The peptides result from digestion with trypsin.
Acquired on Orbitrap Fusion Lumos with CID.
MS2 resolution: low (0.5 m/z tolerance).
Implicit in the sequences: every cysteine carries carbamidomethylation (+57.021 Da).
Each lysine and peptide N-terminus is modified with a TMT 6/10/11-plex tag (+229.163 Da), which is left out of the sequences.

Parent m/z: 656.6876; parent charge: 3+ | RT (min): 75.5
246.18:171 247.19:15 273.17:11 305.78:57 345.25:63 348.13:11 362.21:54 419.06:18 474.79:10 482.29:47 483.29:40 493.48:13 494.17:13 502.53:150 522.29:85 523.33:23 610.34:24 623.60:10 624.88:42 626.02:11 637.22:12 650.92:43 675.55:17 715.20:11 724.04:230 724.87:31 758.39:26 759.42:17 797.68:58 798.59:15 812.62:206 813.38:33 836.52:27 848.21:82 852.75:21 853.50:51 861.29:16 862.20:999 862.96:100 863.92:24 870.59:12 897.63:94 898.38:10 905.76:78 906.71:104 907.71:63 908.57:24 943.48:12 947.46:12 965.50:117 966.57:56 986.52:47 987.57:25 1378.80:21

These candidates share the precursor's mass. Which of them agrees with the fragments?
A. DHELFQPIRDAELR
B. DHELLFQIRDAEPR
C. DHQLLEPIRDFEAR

DHQLLEPIRDFEAR, candidate C. b and y ions matched in the spectrum: 8 for A, 8 for B and 20 for C.

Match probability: 0.99
Identified fragments:
| m/z | ion |
|---|---|
| 246.18 | y2 |
| 305.78 | b3²⁺ |
| 345.25 | b1 |
| 362.21 | b4²⁺ |
| 482.29 | b2 |
| 502.53 | y8²⁺ |
| 522.29 | y4 |
| 523.33 | y4 iso1 |
| 610.34 | b3 |
| 650.92 | parent-H2O³⁺ |
| 724.04 | b10²⁺ |
| 797.68 | b11²⁺ |
| 812.62 | y13²⁺ |
| 836.52 | b5 |
| 862.20 | b12²⁺ |
| 897.63 | b13²⁺ |
| 965.50 | b6 |
| 966.57 | b6 iso1 |
| 986.52 | y8-NH3 |
| 987.57 | y8-NH3 iso1 |